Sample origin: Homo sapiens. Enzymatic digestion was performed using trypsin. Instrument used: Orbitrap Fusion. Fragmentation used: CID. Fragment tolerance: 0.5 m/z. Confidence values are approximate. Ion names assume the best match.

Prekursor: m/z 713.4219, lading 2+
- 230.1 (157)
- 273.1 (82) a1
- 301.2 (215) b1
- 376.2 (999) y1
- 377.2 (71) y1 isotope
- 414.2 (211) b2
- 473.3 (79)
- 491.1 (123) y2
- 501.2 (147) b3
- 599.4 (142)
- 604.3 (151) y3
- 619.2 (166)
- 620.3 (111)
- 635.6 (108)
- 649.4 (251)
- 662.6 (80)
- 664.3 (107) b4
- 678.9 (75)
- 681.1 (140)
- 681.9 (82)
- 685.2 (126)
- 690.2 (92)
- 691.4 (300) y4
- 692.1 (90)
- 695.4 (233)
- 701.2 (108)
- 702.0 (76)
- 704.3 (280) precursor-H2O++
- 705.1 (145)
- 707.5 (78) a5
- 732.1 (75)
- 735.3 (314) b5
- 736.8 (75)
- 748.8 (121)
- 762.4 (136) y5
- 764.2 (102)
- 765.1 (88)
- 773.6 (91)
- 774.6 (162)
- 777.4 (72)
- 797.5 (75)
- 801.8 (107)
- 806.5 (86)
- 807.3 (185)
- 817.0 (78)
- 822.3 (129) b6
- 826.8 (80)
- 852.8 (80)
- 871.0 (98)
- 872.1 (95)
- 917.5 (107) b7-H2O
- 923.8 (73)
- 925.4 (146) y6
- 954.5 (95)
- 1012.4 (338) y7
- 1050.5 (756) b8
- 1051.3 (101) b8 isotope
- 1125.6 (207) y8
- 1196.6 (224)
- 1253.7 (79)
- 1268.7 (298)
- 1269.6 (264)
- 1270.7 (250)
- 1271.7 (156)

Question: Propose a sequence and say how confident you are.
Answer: [TMT6plex]-ALSYASLDK[TMT6plex], near certain

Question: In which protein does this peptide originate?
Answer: Rapamycin-insensitive companion of mTOR (RICTOR, Q6R327), residues 1383 to 1391.

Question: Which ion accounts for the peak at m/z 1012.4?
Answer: Peak m/z 1012.4 -> y7: the last 7 residues (SYASLDK), charge 1+.

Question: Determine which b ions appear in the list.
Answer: b1, b2, b3, b4, b5, b6 and b8.

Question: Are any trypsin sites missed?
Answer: Zero.